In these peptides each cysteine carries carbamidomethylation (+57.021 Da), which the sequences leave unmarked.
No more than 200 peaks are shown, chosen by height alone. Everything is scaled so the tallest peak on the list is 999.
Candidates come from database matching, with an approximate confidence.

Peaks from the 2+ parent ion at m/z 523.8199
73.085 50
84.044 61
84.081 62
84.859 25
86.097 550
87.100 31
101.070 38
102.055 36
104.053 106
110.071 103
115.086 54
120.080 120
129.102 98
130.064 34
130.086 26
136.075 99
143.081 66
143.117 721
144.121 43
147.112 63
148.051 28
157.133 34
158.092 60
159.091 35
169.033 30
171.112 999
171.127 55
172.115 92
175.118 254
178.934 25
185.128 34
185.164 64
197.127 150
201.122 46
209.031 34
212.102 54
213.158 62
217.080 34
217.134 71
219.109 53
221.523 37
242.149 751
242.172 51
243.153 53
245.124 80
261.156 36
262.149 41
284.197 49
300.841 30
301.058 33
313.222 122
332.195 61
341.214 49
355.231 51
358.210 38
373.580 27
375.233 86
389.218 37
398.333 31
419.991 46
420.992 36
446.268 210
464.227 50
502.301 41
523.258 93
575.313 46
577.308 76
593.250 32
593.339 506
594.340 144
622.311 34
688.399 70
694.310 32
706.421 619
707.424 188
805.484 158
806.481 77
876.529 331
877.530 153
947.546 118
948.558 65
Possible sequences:
1. VAAVLFALSR, 99%
PTMs: none
Elemental formula: C49H83N13O12
Monoisotopic mass: 1045.6284 Da
Intensity explained: 75%
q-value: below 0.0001
Species: Nitrospira moscoviensis
Measured neutral mass: 1045.625 Da
Assignments: imm(L/I) 86.097; imm(L/I) iso1 87.100; int(AA-CO) 115.086; imm(F) 120.080; int(AA) 143.081; a2 143.117; a2 iso1 144.121; int(AL-CO) 157.133; y1-NH3 158.092; b2 171.112; b2 iso1 172.115; y1 175.118; int(AL) 185.128; int(VL-CO) 185.164; int(LS) 201.122; int(VL) 213.158; int(FA) 219.109; b3 242.149; b3 iso1 243.153; y2-NH3 245.124; int(LF) 261.156; y2 262.149; int(AVL) 284.197; a4 313.222; int(LFA) 332.195; b4 341.214; int(AAVL) 355.231; y3-NH3 358.210; y3 375.233; y4 446.268; y5 593.339; y5 iso1 594.340; y6 706.421; y6 iso1 707.424; y7 805.484; y7 iso1 806.481; y8 876.529; y8 iso1 877.530

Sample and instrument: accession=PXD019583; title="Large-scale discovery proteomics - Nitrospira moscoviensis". Organism: Nitrospira moscoviensis. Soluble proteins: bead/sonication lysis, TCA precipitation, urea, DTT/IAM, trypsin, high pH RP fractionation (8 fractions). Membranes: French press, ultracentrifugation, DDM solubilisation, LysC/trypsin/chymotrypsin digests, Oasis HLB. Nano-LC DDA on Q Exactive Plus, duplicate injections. Recorded for this sample: run type: fraction series; strain: M-1; genome: NZ_CP011801.1; material: cells; medium: NOB mineral salts medium with nitrite; setting: membrane bioreactor, steady state; extract: soluble protein fraction, high pH reversed-phase fractionated; fraction: high pH fraction 8. The digest was prepared with trypsin.